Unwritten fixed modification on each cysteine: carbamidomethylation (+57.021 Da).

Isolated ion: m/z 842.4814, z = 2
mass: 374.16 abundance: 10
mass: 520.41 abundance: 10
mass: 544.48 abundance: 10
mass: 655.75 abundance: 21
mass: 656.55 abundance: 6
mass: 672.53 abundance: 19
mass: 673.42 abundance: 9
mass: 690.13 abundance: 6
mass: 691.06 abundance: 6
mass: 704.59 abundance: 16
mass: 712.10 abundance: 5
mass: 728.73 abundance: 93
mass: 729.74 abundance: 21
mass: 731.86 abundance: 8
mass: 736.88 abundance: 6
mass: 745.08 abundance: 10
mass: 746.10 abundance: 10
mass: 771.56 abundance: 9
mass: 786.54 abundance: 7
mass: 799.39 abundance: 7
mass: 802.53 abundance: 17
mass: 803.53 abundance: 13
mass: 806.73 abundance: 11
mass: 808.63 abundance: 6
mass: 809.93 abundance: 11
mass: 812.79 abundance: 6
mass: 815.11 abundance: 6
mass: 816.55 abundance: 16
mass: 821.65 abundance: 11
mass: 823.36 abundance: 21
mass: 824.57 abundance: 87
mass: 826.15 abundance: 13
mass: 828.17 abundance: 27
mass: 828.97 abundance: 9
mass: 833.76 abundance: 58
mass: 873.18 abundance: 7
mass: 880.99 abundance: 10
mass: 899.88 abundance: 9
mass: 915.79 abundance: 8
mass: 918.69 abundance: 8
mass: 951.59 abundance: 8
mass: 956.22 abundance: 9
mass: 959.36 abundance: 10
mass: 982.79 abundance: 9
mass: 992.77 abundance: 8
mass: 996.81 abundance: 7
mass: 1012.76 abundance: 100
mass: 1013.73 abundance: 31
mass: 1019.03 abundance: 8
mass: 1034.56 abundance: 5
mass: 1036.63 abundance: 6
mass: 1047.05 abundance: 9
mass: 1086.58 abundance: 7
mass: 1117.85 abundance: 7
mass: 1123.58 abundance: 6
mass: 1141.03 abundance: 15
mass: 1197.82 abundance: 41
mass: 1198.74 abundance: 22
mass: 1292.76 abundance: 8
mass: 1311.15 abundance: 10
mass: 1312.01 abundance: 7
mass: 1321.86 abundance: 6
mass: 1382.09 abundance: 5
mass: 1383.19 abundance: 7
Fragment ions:
  374.16 y3 or b3
  544.48 b5
  672.53 b6
  673.42 b6 isotope
  802.53 y7
  833.76 parent-H2O++
  915.79 y8
  996.81 b9
  1012.76 y9
  1013.73 y9 isotope
  1141.03 y10
  1197.82 y11
  1198.74 y11 isotope
  1311.15 b12 or y12
  1382.09 b13
Best match: IIFIGQPINSQVAQR (99%)
PTMs: none
Elemental formula: C76H126N22O21
Monoisotopic mass: 1682.9468 Da
Precursor mass error: +0.9 ppm
Matched intensity: 36%
Neutral mass: 1682.948 Da
Residues whose order the peaks leave open: I1-I4, S10-A13, Q14-R15

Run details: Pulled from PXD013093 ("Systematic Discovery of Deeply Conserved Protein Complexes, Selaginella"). Organism: Selaginella moellendorffii. The sample: run type: fraction series; material: green tissue; extract: native protein extract, size exclusion chromatography; fraction: SEC fraction 33. Cleaved with trypsin. Analysis was carried out on Orbitrap Fusion Lumos. Fragments were measured at unit resolution, so match them within 0.5 m/z.